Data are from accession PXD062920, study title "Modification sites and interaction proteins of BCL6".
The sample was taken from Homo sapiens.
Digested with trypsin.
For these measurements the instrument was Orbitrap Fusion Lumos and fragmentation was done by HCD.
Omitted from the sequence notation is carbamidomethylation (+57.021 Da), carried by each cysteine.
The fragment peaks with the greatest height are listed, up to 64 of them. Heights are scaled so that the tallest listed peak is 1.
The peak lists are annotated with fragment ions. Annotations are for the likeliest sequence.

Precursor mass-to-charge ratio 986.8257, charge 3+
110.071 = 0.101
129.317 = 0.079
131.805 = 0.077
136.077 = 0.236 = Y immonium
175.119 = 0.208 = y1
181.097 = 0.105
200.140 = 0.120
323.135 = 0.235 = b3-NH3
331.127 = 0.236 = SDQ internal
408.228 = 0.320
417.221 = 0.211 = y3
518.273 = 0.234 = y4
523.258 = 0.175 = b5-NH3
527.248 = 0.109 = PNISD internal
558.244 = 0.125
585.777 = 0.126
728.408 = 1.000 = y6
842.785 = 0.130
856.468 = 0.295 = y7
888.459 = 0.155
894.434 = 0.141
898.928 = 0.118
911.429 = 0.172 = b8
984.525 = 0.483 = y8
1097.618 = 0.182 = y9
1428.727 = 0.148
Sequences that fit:
* QPNISDQQVSALSYSDQIQQPLTNQR, probability 90%
Modified residues: none | Error: +2.5 ppm | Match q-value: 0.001 | Precursor neutral mass: 2957.455 Da | Stretches of unproven order: Q1-Q8, V9-Q17, P21-L22, N24-Q25